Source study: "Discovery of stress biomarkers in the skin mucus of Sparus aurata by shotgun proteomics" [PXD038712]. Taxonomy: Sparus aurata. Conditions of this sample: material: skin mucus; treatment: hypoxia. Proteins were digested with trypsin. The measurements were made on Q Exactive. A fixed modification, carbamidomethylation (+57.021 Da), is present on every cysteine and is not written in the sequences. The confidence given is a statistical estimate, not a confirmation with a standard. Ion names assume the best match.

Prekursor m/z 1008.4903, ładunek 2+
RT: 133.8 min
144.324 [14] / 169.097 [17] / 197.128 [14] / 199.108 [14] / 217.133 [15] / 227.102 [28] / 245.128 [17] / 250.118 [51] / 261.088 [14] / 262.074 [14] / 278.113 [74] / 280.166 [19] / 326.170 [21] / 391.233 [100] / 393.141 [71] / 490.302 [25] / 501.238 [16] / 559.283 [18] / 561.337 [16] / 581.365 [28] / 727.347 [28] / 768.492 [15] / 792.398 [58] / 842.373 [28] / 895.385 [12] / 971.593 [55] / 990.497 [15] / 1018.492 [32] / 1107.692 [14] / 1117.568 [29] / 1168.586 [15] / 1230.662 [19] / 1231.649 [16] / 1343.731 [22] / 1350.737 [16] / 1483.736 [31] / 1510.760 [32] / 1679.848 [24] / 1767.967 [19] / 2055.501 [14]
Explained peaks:
197.128,internal VP
199.108,internal PT
217.133,internal PF-CO
245.128,internal PF
250.118,a2
261.088,b2-NH3
278.113,b2
391.233,y3
393.141,b3
490.302,y4
561.337,y5
581.365,internal PTVLAV
971.593,y9
1350.737,y12
1510.760,y13
Sequences that fit:
* NYDLCDTYPTVLAVPFK [99%]
Theoretical neutral mass: 2014.9710 Da
Protein match: Myotubularin (MTM1, A0A671WI66)
Precursor neutral mass: 2014.966 Da